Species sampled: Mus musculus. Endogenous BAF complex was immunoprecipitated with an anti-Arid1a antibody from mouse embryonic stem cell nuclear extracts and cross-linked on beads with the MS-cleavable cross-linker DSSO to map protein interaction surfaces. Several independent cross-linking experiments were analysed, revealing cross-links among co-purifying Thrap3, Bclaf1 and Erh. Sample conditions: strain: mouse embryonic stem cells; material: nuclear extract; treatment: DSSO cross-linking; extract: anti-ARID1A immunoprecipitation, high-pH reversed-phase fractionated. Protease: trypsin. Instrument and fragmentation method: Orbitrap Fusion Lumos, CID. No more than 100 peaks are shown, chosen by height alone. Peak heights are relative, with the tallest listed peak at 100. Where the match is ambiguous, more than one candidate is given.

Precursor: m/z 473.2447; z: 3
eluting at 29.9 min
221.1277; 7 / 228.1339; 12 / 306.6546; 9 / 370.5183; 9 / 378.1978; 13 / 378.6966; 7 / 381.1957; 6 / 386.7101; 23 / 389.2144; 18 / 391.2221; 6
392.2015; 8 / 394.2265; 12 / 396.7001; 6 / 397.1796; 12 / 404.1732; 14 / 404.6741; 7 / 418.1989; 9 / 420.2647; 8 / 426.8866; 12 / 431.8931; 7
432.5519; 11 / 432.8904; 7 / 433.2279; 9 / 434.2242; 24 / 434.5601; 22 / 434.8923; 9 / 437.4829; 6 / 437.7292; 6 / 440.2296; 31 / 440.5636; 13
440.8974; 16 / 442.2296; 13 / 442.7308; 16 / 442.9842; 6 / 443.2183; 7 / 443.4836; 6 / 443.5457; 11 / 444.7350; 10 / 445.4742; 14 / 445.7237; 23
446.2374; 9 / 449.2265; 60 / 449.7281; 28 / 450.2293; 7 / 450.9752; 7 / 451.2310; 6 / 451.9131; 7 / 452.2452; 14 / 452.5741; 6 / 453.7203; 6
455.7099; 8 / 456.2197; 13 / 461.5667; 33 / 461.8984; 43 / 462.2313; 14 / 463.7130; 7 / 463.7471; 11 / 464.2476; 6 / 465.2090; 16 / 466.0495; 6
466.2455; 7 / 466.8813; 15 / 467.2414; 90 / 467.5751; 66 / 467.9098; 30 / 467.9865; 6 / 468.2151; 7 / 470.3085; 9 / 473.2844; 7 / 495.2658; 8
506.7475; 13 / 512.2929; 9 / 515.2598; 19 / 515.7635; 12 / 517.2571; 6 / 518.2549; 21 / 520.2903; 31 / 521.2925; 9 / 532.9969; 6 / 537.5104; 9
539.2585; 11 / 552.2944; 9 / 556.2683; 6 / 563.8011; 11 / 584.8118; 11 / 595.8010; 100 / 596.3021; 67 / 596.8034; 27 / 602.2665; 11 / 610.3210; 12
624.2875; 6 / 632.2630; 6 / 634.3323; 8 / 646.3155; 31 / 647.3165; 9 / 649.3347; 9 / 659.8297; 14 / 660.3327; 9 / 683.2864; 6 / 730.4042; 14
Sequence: QRVQLM(+15.99)QEVDR - 0.95
Modifications: oxidation on M6 | Formula: C57H100N20O20S | Calculated monoisotopic mass: 1416.7143 Da | Precursor error: -1.5 ppm | Bonds covered: 5 of 10 | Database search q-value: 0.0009 | From protein: Histone-lysine N-methyltransferase 2C (Kmt2c, Q8BRH4) | Position in protein: 3407-3417 | Taxon: Mus musculus | Measured neutral mass: 1416.712 Da | Residues the ladder does not order: Q1-Q4, V9-R11
Peak labels:
y3 389.2144
y4 518.2549
y5 646.3155
y6(2+) 397.1796
y7(2+) 453.7203
b4 512.2929
b6(2+) 386.7101
b8(2+) 515.2598
b4-NH3 495.2658
b6-NH3(2+) 378.1978
b7-NH3(2+) 442.2296
b8-NH3(2+) 506.7475
precursor-CH4SO(3+) 451.9131
precursor-H2O(3+) 467.2414
b6-NH3(2+) M+1 378.6966
precursor-H2O(3+) M+1 467.5751
precursor-H2O(3+) M+2 467.9098
b8(2+) M+1 515.7635
y5 M+1 647.3165